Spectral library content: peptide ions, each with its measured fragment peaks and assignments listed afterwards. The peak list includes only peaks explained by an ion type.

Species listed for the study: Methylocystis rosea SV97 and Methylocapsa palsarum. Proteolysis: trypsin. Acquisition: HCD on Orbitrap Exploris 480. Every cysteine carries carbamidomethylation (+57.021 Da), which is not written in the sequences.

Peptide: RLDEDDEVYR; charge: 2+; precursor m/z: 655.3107
136.077 16 imm(Y)
175.120 43 y1
321.159 23 y2-17
385.219 20 b3
437.251 18 y3
566.291 50 y4
629.292 19 b5
646.307 28 precursor-18^2
646.794 100 precursor-17^2
681.324 34 y5
744.314 55 b6
873.365 46 b7
925.397 22 y7
972.431 43 b8
1135.478 22 b9
Confidence: confident, 99%